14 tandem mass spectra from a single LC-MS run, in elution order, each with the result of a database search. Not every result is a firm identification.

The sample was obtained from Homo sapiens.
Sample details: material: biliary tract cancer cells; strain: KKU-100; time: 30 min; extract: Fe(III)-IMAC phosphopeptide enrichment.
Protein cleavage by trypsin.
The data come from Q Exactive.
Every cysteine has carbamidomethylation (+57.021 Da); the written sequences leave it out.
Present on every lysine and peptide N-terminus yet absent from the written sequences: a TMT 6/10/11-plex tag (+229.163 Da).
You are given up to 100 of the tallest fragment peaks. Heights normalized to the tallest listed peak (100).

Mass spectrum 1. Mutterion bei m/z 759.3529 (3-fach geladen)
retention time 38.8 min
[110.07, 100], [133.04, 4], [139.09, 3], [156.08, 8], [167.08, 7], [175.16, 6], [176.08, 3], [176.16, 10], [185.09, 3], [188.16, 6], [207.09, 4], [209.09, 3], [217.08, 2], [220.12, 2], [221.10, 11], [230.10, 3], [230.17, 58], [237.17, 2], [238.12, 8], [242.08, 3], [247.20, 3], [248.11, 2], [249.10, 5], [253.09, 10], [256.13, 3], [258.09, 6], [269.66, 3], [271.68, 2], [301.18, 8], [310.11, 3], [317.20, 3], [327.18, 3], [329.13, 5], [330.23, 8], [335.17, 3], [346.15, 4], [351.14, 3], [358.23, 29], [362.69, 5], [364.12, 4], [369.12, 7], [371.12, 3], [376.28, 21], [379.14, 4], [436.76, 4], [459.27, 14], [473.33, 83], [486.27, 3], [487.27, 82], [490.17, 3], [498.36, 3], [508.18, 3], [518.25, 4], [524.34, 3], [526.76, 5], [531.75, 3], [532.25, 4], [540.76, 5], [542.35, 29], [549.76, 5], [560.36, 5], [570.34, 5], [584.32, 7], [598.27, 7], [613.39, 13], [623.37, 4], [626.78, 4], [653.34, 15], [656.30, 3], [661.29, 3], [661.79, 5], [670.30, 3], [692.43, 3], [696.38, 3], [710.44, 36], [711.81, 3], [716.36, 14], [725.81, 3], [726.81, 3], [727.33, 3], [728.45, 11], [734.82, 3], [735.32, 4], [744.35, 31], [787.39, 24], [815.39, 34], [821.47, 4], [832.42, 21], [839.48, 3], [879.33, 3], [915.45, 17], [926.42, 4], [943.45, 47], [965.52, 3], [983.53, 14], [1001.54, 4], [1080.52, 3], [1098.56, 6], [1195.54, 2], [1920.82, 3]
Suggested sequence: QEPCAQHN[Deamidated]GS[Phospho]EPASPK
P(correct): 90%
Not ruled out: none
Share of listed intensity explained: 76%; Backbone bonds with an ion: 13 of 15; Observed mass: 2275.037 Da
Peak assignments:
ion	m/z
imm. H	110.07
imm. C(cam)	133.04
int. SP-H2O	167.08
int. SP	185.09
int. PC-CO	230.10
whole tag	230.17
y2 2+	237.17
int. PAS-H2O	238.12
int. HN[Deamidated]	253.09
int. PAS	256.13
int. PC	258.09
y3-H2O 2+	271.68
int. HN[Deamidated]G	310.11
int. PCA	329.13
a1	330.23
b1	358.23
y1	376.28
a2	459.27
y2	473.33
b2	487.27
b7-H2O 2+	531.75
b7-NH3 2+	532.25
b7 2+	540.76
y3-H2O	542.35
y3	560.36
b3	584.32
b8 2+	598.27
y4-H2O	613.39
b9 2+	626.78
b10-H3PO4 2+	661.29
y5-H2O	710.44
a4	716.36
b11-H3PO4 2+	725.81
b4-NH3	727.33
y5	728.45
b4	744.35
a5	787.39
b5	815.39
y6-H2O	839.48
a6	915.45
b6-NH3	926.42
b6	943.45
y8-H3PO4	983.53
y9-H3PO4	1098.56
b8	1195.54

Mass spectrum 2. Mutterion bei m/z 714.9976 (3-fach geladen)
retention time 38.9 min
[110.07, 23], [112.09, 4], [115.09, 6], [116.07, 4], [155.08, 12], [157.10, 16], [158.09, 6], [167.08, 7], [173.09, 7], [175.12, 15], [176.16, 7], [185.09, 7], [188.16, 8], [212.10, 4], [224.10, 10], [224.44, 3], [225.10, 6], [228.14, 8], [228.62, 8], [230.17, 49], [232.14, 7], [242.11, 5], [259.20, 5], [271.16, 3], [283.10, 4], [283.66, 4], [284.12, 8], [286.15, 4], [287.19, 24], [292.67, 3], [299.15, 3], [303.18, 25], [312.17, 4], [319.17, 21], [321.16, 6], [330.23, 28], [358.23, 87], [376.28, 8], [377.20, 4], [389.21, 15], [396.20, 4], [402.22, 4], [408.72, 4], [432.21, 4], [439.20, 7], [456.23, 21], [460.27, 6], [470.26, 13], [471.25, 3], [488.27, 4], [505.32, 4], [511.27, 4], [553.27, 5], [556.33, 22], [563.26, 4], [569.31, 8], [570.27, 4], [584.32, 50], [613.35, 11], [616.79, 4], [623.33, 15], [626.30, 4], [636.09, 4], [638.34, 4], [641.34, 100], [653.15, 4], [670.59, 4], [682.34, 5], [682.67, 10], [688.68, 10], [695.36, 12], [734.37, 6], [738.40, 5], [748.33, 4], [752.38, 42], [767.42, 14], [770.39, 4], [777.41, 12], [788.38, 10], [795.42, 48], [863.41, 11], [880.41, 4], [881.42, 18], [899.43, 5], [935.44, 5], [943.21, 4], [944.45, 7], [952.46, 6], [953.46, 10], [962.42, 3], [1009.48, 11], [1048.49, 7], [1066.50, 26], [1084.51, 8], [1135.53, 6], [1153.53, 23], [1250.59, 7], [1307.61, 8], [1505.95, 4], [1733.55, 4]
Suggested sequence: GAPEGPGPS[Phospho]GGAQ[Deamidated]GGSIHSGR
P(correct): 90%
Not ruled out: none
Share of listed intensity explained: 70%; Backbone bonds with an ion: 14 of 20; Observed mass: 2141.971 Da
Peak assignments:
ion	m/z
imm. H	110.07
imm. R-NH3	112.09
int. GP	155.08
y1-NH3	158.09
y1	175.12
int. GPG	212.10
int. HS	225.10
y4 2+	228.62
whole tag	230.17
y2	232.14
a1	259.20
int. PEG	284.12
b1	287.19
y3	319.17
a2	330.23
b2	358.23
y4-NH3	439.20
y4	456.23
a4	556.33
y5	569.31
b4	584.32
a5	613.35
b5-H2O	623.33
y6-H2O	638.34
b5	641.34
p-H3PO4 3+	682.34
p-H3PO4 3+ isotope	682.67
y7-H2O	695.36
b6	738.40
y8-H2O	752.38
a7	767.42
y8	770.39
b7-H2O	777.41
b7	795.42
y9-H2O	881.42
y9	899.43
y10-H2O	952.46
y11-H2O	1009.48
y12-H2O	1066.50
y12	1084.51
y13-H3PO4	1153.53
y14-H3PO4	1250.59
y15-H3PO4	1307.61

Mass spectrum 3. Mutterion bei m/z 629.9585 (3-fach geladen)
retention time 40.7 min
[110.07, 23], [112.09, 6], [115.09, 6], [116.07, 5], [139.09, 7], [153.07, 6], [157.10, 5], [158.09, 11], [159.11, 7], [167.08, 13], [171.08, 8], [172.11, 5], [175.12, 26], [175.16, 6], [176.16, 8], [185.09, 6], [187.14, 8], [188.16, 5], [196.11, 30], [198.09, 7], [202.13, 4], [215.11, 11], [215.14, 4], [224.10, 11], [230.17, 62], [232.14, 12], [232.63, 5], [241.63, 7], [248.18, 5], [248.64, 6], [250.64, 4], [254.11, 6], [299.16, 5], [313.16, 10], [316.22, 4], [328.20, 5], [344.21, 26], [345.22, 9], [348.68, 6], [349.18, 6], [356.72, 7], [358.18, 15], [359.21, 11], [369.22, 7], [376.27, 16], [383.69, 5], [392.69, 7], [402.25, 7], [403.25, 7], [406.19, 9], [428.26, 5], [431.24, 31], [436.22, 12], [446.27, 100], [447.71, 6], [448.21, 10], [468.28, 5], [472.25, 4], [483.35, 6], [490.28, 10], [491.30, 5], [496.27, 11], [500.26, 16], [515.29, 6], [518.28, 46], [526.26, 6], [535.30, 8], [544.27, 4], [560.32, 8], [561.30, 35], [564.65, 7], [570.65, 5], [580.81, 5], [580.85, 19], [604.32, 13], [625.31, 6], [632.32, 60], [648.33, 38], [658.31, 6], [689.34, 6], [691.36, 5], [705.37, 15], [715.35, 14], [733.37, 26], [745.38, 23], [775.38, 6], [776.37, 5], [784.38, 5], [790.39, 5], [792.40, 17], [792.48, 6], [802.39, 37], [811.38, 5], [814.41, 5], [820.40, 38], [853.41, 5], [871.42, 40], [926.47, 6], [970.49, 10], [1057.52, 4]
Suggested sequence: EHEADTANMS[Phospho]DK selected as M+2
P(correct): 50%
Not ruled out: EHEADT[Phospho]ANMSDK selected as M+2 25%; another sequence or form 25%
The doubt is over which residue is modified.
Observed mass: 1886.854 Da (M+2 peak)
Peak assignments (best match):
ion	m/z
imm. H	110.07
whole tag	230.17
b2 2+	248.64
b3 2+	313.16
b4 2+	348.68
b4 2+ isotope	349.18
b1	359.21
y1	376.27
b5 2+	406.19
b6-H2O 2+	447.71
b6-H2O 2+ isotope	448.21
a2	468.28
y2	491.30
b2	496.27
y3-H3PO4	560.32
b3	625.31
y4-H3PO4	691.36
b5	811.38

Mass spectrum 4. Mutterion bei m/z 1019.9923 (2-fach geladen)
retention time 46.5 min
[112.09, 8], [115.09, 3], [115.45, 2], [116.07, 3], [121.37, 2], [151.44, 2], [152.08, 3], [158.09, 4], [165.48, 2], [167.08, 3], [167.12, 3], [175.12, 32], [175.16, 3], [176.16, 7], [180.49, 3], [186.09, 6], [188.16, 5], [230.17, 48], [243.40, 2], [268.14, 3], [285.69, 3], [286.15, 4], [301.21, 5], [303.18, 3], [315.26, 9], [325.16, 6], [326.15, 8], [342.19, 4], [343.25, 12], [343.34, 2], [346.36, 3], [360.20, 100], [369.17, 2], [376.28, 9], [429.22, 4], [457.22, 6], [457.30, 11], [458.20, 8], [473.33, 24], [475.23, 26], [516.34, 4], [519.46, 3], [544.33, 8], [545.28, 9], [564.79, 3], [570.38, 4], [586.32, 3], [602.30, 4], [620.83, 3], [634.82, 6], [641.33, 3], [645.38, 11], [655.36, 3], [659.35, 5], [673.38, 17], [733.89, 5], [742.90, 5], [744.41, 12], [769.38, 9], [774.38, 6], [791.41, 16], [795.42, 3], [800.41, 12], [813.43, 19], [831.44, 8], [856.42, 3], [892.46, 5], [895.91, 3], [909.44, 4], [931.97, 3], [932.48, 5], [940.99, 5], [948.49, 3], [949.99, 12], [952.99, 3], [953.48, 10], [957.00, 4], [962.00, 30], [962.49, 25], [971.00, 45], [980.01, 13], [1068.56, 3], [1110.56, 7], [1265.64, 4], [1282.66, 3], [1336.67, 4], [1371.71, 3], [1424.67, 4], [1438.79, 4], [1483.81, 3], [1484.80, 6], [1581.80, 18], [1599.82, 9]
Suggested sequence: LNSEASPS[Phospho]REAIN[Deamidated]GQR
P(correct): 90%
Not ruled out: none
Share of listed intensity explained: 57%; Backbone bonds with an ion: 11 of 15; Observed mass: 2037.970 Da
Peak assignments:
ion	m/z
imm. R-NH3	112.09
y1-NH3	158.09
y1	175.12
int. GQ	186.09
whole tag	230.17
y2-NH3	286.15
y2	303.18
a1	315.26
y3-H2O	342.19
b1	343.25
y3	360.20
y4-H2O	457.22
b2	457.30
y4-NH3	458.20
y4	475.23
a3	516.34
b3	544.33
y12-H3PO4 2+	634.82
a4	645.38
b4-H2O	655.36
y6	659.35
b4	673.38
b12-H3PO4 2+	733.89
b5	744.41
b13-H3PO4 2+	791.41
b6-H2O	813.43
b6	831.44
p-H3PO4 2+	971.00
y10-H3PO4	1110.56
b10-H3PO4	1282.66
b13-H3PO4	1581.80

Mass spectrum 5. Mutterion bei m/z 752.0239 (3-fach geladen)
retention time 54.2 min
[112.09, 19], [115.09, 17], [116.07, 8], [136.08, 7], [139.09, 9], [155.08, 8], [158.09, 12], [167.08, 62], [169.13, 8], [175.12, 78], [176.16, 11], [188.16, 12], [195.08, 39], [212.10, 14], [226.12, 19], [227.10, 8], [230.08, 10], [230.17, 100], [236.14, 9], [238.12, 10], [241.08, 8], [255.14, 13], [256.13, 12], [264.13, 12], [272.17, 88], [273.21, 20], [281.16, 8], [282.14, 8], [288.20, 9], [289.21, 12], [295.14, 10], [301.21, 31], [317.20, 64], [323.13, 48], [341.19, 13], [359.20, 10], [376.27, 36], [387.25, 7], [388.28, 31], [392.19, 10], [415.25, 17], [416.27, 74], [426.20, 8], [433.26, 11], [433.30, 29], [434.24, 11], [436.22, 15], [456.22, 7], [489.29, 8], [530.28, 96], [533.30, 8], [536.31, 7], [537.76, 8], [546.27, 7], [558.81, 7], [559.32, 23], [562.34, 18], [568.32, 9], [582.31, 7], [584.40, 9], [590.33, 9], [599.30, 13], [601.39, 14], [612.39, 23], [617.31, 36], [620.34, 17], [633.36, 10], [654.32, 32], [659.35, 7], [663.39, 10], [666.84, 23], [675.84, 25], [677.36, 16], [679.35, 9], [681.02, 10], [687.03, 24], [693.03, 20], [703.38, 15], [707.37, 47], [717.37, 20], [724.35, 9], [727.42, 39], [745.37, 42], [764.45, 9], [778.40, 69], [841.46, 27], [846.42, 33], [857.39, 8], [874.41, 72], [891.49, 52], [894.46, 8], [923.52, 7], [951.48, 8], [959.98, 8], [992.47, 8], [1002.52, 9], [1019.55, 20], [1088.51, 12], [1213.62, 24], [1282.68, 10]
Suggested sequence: ANN[Deamidated]S[Phospho]QEPSPQLASSVASTR
P(correct): 90%
Not ruled out: none
Share of listed intensity explained: 31%; Backbone bonds with an ion: 11 of 18; Observed mass: 2253.050 Da
Peak assignments:
ion	m/z
imm. R-NH3	112.09
y1-NH3	158.09
y1	175.12
whole tag	230.17
int. PSP-H2O	264.13
a1	273.21
int. PSP	282.14
b1	301.21
a2	387.25
b2	415.25
y4	434.24
b3	530.28
y5	533.30
b4-H3PO4	599.30
y6	620.34
y7	707.37
y8	778.40
y9	891.49
y10-NH3	1002.52
y10	1019.55
y13-H2O	1282.68

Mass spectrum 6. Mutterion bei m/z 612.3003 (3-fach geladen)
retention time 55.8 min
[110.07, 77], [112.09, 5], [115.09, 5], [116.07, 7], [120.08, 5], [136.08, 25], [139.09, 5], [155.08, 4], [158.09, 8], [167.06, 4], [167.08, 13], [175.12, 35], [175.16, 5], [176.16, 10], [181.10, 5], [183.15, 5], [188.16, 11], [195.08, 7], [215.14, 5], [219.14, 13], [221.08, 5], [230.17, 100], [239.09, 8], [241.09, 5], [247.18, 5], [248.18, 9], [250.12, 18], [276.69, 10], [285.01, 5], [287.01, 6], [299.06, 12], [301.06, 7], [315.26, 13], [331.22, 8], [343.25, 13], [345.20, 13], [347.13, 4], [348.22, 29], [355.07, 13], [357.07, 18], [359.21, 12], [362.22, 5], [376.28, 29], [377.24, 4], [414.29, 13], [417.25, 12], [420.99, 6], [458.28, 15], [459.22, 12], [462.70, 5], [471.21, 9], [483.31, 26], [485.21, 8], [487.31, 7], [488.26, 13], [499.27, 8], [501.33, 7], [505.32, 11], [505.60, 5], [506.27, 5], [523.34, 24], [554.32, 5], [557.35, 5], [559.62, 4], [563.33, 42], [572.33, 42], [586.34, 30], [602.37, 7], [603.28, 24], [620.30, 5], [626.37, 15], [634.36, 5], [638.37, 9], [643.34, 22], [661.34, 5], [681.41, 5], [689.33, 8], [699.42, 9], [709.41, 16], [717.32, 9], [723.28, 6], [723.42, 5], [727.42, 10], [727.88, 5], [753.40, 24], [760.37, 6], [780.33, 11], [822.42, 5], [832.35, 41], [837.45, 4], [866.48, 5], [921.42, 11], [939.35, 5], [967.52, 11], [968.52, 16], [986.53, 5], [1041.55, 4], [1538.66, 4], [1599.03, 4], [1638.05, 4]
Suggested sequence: EEN[Deamidated]NDHLDDFK
P(correct): 95%
Not ruled out: none
Share of listed intensity explained: 32%; Backbone bonds with an ion: 10 of 10; Observed mass: 1833.879 Da
Peak assignments:
ion	m/z
imm. H	110.07
imm. F	120.08
whole tag	230.17
a1	331.22
b1	359.21
y1	376.28
b6 2+	485.21
b2	488.26
y2	523.34
b3	603.28
y3	638.37
a4	689.33
b4	717.32
y4	753.40
b5	832.35
y5	866.48

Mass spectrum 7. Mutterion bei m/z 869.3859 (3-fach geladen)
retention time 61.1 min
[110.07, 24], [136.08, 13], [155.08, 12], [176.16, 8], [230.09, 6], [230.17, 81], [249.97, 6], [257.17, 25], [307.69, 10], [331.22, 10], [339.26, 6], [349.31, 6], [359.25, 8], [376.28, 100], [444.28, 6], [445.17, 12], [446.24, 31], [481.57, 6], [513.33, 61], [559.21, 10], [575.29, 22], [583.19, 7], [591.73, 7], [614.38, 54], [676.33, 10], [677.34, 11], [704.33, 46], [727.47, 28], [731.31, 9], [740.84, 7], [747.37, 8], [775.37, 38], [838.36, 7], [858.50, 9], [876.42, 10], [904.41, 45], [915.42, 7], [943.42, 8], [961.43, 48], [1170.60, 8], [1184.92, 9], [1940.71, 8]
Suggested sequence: TDEEAEGPYS[Phospho]DNEMLTHK selected as M+2
P(correct): 55%
Not ruled out: TDEEAEGPY[Phospho]SDN[Deamidated]EMLTHK selected as M+1 25%; TDEEAEGPY[Phospho]SDNEMLTHK selected as M+2 15%
Observed mass: 2605.136 Da (M+2 peak)
Peak assignments (best match):
ion	m/z
imm. H	110.07
imm. Y	136.08
int. GP	155.08
whole tag	230.17
y2 2+	257.17
y3 2+	307.69
b1	331.22
y1-NH3	359.25
y1	376.28
b2	446.24
y2	513.33
b3	575.29
y3	614.38
a4	676.33
a4 isotope	677.34
b4	704.33
y4	727.47
a5	747.37
b5	775.37
y5	858.50
a6	876.42
b6	904.41
b7-H2O	943.42
b7	961.43

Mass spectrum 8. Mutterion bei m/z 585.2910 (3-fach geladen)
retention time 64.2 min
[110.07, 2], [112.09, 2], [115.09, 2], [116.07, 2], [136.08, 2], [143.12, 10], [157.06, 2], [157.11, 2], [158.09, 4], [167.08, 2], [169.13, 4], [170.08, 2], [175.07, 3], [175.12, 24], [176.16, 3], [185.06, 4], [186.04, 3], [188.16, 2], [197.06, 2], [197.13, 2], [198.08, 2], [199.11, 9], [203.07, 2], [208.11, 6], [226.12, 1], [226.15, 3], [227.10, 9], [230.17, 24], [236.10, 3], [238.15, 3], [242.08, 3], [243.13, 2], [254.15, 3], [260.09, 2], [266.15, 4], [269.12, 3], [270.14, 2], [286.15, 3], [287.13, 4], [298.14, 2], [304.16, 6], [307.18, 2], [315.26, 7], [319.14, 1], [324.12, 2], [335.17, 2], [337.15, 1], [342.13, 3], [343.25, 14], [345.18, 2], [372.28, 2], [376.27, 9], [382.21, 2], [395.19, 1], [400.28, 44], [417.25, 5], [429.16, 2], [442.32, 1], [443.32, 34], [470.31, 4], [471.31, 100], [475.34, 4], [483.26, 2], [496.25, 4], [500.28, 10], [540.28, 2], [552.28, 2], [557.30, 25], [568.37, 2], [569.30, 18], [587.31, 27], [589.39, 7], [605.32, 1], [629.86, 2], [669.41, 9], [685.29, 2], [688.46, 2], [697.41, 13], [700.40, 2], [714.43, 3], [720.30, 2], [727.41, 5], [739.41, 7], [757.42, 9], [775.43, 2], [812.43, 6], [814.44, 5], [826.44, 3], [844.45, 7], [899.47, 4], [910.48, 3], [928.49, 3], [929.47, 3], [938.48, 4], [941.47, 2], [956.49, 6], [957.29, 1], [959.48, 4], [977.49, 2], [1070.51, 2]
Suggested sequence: LGAPEN[Deamidated]S[Phospho]GISTLER
P(correct): 90%
Not ruled out: none
Share of listed intensity explained: 64%; Backbone bonds with an ion: 11 of 13; Observed mass: 1752.851 Da
Peak assignments:
ion	m/z
imm. R-NH3	112.09
y1-H2O	157.11
y1-NH3	158.09
y1	175.12
int. PE-CO	199.11
int. GAP	226.12
int. PE	227.10
whole tag	230.17
int. LE	243.13
y2-H2O	286.15
y2-NH3	287.13
int. APE	298.14
y2	304.16
a1	315.26
int. PEN[Deamidated]-H2O	324.12
int. PEN[Deamidated]	342.13
b1	343.25
a2	372.28
b2	400.28
y3	417.25
a3	443.32
b3	471.31
y4-H2O	500.28
b4	568.37
y5-H2O	587.31
y5	605.32
a5	669.41
b5	697.41
y6-H2O	700.40
y7-H2O	757.42
y7	775.43
b6	812.43
y8-H3PO4	844.45
b8-H3PO4	938.48
y9-H3PO4	959.48

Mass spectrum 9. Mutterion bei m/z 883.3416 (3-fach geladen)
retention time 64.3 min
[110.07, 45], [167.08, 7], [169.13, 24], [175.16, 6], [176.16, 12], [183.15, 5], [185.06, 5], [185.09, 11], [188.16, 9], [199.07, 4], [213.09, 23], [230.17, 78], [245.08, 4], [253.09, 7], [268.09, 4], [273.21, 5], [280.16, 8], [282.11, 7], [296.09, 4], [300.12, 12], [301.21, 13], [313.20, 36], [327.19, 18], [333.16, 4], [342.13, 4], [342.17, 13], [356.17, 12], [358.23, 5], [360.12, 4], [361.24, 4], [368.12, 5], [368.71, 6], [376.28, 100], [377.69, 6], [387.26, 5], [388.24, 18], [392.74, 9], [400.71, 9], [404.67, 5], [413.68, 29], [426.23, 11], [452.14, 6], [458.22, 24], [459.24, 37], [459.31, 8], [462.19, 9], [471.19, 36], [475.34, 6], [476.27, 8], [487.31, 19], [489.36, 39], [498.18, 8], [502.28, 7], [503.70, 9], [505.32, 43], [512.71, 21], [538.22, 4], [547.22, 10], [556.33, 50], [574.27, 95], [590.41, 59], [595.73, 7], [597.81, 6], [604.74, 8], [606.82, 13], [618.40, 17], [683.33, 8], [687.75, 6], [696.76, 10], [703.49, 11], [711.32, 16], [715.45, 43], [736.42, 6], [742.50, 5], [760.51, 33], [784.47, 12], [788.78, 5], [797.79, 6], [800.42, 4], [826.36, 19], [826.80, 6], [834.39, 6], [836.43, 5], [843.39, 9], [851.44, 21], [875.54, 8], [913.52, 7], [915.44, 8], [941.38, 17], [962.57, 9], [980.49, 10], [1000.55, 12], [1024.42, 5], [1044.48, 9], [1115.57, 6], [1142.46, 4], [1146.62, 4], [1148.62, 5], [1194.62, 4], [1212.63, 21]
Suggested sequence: GGDDHDDT[Phospho]S[Phospho]DS[Phospho]DSDGLTLK
P(correct): 80%
Not ruled out: GGDDHDDT[Phospho]S[Phospho]DSDS[Phospho]DGLTLK 10%; GGDDHDDT[Phospho]SDS[Phospho]DS[Phospho]DGLTLK 5%
The doubt is over which residue is modified.
Observed mass: 2647.003 Da
Peak assignments (best match):
ion	m/z
imm. H	110.07
whole tag	230.17
int. DH	253.09
b5 2+	356.17
int. DDH	368.12
y1	376.28
b6-H2O 2+	404.67
b6 2+	413.68
b3	459.24
b7-H2O 2+	462.19
b7 2+	471.19
y2	489.36
b8-H3PO4 2+	512.71
b4	574.27
y3	590.41
a5	683.33
y4	703.49
b5	711.32
y5-H2O	742.50
y5	760.51
b6	826.36
y6	875.54
b7	941.38
y7	962.57
b8-H3PO4	1024.42
y9-H3PO4	1146.62

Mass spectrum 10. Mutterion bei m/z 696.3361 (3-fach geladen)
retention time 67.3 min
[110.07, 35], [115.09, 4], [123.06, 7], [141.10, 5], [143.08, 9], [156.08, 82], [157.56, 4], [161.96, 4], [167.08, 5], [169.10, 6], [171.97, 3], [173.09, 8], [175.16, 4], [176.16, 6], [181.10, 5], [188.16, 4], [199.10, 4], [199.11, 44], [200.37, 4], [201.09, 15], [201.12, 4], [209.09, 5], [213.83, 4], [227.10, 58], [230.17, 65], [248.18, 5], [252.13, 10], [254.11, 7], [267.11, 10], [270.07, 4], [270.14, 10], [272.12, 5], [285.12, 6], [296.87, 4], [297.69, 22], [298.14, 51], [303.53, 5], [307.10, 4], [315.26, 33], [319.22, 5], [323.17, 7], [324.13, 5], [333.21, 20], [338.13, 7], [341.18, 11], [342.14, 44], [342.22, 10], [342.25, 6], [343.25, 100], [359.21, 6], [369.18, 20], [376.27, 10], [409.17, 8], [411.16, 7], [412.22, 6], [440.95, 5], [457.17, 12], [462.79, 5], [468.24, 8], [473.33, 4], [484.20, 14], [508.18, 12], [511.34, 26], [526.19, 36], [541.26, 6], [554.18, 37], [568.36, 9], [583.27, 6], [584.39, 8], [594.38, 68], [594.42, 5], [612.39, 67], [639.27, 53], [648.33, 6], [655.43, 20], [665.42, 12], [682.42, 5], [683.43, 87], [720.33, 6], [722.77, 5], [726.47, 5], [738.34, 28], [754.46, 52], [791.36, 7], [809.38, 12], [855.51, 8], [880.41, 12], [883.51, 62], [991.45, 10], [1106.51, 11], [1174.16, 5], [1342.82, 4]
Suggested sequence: LPATAAEPEAAVIS[Phospho]N[Deamidated]GEH
P(correct): 90%
Not ruled out: none
Share of listed intensity explained: 79%; Backbone bonds with an ion: 10 of 17; Observed mass: 2085.986 Da
Peak assignments:
ion	m/z
imm. H	110.07
int. AA-CO	115.09
int. PA-CO	141.10
int. AA	143.08
y1	156.08
int. PA	169.10
int. AT	173.09
int. EP-CO	199.11
int. AE	201.09
int. EP-H2O	209.09
int. EP	227.10
whole tag	230.17
int. PAT-H2O	252.13
int. AAE-H2O	254.11
y2-H2O	267.11
int. PAT	270.14
int. AAE	272.12
y2	285.12
int. AEP	298.14
a1	315.26
y3-H2O	324.13
int. PATA	341.18
y3	342.14
b1	343.25
int. AAEP	369.18
int. PATAA	412.22
y4	457.17
int. PEAAV	468.24
b3	511.34
y5-H3PO4	526.19
int. PATAAE	541.26
a4	584.39
b4-H2O	594.38
b4	612.39
y6-H3PO4	639.27
a5	655.43
b5-H2O	665.42
b5	683.43
a6	726.47
y7-H3PO4	738.34
b6	754.46
y8-H3PO4	809.38
a7	855.51
y9-H3PO4	880.41
b7	883.51
y11-H3PO4	1106.51

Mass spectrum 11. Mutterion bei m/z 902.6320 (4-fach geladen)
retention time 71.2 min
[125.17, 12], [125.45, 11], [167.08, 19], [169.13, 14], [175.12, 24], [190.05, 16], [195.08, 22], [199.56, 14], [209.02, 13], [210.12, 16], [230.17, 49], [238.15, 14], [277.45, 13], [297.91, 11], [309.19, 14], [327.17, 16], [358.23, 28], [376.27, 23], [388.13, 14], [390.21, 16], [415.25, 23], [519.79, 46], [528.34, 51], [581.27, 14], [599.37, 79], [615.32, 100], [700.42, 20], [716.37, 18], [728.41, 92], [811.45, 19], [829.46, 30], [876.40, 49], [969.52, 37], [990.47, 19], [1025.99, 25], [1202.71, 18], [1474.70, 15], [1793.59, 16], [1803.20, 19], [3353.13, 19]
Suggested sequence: QGLAETAS[Phospho]PVAVS[Phospho]LRS[Phospho]DGS[Phospho]ENLCTPQQSR
P(correct): 85%
Not ruled out: another sequence or form 15%
Share of listed intensity explained: 60%; Backbone bonds with an ion: 11 of 28; Observed mass: 3606.499 Da
Peak assignments:
ion	m/z
y1	175.12
whole tag	230.17
b1	358.23
y3	390.21
b2	415.25
b3	528.34
b4	599.37
y5	615.32
a5	700.42
y6	716.37
b5	728.41
b6-H2O	811.45
b6	829.46
y7	876.40
b8-H3PO4	969.52

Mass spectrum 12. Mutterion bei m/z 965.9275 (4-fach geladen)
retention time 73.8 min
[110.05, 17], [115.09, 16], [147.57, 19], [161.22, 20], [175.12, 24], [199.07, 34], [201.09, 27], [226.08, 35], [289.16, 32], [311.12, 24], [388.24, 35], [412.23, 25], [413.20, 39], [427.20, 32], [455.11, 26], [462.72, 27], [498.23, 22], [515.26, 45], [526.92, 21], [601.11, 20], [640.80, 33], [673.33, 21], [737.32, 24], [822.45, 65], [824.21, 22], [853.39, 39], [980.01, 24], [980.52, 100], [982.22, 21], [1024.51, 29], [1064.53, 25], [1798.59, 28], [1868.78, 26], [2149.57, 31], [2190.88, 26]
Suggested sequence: no peptide assigned
Observed mass: 3859.681 Da

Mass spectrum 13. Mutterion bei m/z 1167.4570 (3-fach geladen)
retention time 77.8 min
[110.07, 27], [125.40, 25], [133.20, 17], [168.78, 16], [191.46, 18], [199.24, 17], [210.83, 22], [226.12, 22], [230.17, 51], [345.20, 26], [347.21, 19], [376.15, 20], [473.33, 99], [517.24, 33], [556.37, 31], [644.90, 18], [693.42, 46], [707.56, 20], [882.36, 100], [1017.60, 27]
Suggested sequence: DGDSYDPYDFS[Phospho]DT[Phospho]EEEMPQVHT[Phospho]PK
P(correct): 35%
Not ruled out: DGDSYDPY[Phospho]DFS[Phospho]DTEEEMPQVHT[Phospho]PK 30%; DGDSYDPY[Phospho]DFSDT[Phospho]EEEMPQVHT[Phospho]PK 20%; another sequence or form 15%
The doubt is over which residue is modified.
Observed mass: 3499.349 Da
Peak assignments (best match):
ion	m/z
imm. H	110.07
int. PQ	226.12
whole tag	230.17
b1	345.20
y4-H3PO4 2+	347.21
int. YDP	376.15
y2	473.33
b3	517.24
y3-H3PO4	556.37
y4-H3PO4	693.42
b6	882.36
y7-H3PO4	1017.60

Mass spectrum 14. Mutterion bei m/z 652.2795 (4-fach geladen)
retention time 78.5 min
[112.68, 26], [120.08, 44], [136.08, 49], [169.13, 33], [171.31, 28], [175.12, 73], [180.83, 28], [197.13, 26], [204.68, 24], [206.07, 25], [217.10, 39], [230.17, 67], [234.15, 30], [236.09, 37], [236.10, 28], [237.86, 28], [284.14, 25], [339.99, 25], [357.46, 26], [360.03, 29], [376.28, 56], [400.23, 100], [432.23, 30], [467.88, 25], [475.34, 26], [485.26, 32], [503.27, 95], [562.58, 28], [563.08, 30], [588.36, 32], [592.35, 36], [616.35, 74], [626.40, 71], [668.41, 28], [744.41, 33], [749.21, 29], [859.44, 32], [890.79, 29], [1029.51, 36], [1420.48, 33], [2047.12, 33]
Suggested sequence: DSALQDT[Phospho]DDS[Phospho]DDDPVLIPGAR selected as M+2
P(correct): 90%
Not ruled out: none
Share of listed intensity explained: 43%; Backbone bonds with an ion: 8 of 20; Observed mass: 2605.089 Da (M+2 peak)
Peak assignments:
ion	m/z
y1	175.12
whole tag	230.17
y4	400.23
b2	432.23
b3-H2O	485.26
b3	503.27
a4	588.36
b4	616.35
y6	626.40
b5	744.41
b6	859.44
b10-NH3	1420.48